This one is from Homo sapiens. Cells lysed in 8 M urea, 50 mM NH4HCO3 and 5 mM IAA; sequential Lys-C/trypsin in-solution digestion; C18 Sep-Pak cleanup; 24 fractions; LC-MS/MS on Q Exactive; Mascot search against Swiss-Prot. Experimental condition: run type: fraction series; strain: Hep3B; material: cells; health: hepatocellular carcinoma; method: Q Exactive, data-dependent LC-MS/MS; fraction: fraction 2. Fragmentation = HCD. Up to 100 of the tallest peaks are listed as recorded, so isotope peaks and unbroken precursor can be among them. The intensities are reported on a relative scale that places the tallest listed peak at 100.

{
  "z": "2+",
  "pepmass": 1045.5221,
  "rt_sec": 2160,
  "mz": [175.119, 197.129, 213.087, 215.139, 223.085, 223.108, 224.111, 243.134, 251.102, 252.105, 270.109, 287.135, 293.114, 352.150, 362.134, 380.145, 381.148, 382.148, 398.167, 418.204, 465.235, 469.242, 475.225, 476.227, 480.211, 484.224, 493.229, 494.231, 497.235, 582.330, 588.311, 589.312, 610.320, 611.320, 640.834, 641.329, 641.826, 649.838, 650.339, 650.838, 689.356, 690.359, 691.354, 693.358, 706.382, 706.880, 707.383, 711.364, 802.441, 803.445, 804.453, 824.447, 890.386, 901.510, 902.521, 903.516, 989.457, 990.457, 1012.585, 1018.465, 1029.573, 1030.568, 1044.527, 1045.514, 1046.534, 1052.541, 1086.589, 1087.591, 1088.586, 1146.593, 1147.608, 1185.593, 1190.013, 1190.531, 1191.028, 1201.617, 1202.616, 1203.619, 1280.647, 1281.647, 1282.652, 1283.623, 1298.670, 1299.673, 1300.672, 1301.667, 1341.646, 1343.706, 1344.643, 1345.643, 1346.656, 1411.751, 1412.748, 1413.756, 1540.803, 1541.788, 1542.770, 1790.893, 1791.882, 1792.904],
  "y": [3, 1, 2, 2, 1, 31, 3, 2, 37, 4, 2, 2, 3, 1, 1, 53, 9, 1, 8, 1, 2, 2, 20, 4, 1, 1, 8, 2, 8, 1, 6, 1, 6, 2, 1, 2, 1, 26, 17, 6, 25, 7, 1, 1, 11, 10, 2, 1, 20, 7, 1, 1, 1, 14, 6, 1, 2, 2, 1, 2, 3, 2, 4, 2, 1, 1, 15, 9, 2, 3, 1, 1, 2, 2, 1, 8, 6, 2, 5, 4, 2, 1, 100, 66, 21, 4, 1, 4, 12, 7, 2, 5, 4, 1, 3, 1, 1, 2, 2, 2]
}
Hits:
1. [Acetyl]-EKSYELPDGQVITIGNER (confidence 98%)
Mods: acetylation on the N-terminus
Mass error: -1.5 ppm
Cleavages seen: 14 of 17
Precursor neutral mass: 2089.030 Da
Order taken from the database: E1-K2, S3-Y4, N16-E17
Fragment ions: 175.119 (y(1)) | 197.129 (IT-H2O internal) | 213.087 (PD internal) | 215.139 (IT internal) | 223.108 (SY-CO internal) | 224.111 (SY-CO internal iso1) | 243.134 (EL internal) | 251.102 (SY internal) | 252.105 (SY internal iso1) | 270.109 (PDG internal) | 287.135 (y(2)-NH3) | 293.114 (YE internal) | 362.134 (SYE-H2O internal) | 380.145 (SYE internal) | 381.148 (SYE internal iso1) | 382.148 (SYE internal iso2) | 398.167 (PDGQ internal) | 418.204 (y(3)) | 475.225 (y(4)) | 476.227 (y(4) iso1) | 493.229 (SYEL internal) | 494.231 (SYEL internal iso1) | 497.235 (PDGQV internal) | 588.311 (y(5)) | 589.312 (y(5) iso1) | 610.320 (PDGQVI internal) | 611.320 (PDGQVI internal iso1) | 640.834 (y(12)-H2O++) | 641.329 (y(12)-NH3++) | 641.826 (y(12)-NH3++ iso1) | 649.838 (y(12)++) | 650.339 (y(12)++ iso1) | 650.838 (y(12)++ iso2) | 689.356 (y(6)) | 690.359 (y(6) iso1) | 706.382 (y(13)++) | 706.880 (y(13)++ iso1) | 707.383 (y(13)++ iso2) | 802.441 (y(7)) | 803.445 (y(7) iso1) | 804.453 (y(7) iso2) | 901.510 (y(8)) | 1029.573 (y(9)) | 1030.568 (y(9) iso1) | 1086.589 (y(10)) | 1087.591 (y(10) iso1) | 1088.586 (y(10) iso2) | 1201.617 (y(11)) | 1202.616 (y(11) iso1) | 1203.619 (y(11) iso2) | 1280.647 (y(12)-H2O) | 1281.647 (y(12)-H2O iso1) | 1282.652 (y(12)-H2O iso2) | 1298.670 (y(12)) | 1299.673 (y(12) iso1) | 1300.672 (y(12) iso2) | 1301.667 (y(12) iso3) | 1411.751 (y(13)) | 1412.748 (y(13) iso1) | 1413.756 (y(13) iso2) | 1540.803 (y(14)) | 1790.893 (y(16)) | 1791.882 (y(16) iso1)